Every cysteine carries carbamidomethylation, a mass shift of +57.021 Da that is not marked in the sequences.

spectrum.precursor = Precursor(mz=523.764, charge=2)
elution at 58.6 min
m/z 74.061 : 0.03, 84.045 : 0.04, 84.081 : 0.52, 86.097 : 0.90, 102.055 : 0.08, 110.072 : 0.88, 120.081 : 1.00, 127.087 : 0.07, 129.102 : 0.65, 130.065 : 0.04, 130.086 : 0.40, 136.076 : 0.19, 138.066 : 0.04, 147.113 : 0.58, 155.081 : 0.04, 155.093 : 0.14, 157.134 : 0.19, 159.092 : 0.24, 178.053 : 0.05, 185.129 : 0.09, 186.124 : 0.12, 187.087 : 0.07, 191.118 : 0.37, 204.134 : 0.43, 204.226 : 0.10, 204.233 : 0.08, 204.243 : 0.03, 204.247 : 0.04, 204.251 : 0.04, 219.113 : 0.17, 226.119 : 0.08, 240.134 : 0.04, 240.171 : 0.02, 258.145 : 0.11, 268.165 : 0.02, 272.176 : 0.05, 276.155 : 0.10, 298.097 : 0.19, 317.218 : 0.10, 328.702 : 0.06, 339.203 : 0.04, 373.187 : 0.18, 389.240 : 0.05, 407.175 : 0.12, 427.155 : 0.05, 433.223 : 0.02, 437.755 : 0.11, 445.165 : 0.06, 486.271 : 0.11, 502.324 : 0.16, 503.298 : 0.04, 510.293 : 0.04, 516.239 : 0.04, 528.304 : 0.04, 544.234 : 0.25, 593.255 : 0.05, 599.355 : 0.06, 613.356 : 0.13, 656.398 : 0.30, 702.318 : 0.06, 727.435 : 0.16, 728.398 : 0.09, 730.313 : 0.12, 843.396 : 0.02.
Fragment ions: imm(F) (120.081), imm(L/I) (86.097), imm(H) (110.072), y1-H2O+ (129.102), y1+ (147.113), imm(K-NH3) (84.081), y2+ (204.134), y1-NH3+ (130.086), b4+ (544.234), imm(W) (159.092), b2+ (298.097), internal CFV (407.175), y2-H2O+ (186.124), b5+ (730.313), y4-NH3+ (486.271), y3+ (317.218), b3+ (445.165), a5+ (702.318), internal CFVW (593.255), b3-H2O+ (427.155), y4+ (503.298), a4+ (516.239), internal FVW (433.223), b6+ (843.396)
Plausible peptides:
* HCFVWIGK | 99%
Chemical formula: C50H71N13O10S | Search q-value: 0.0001 | Neutral mass: 1045.513 Da

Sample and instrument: Proteolysis: trypsin. Acquired on Q Exactive.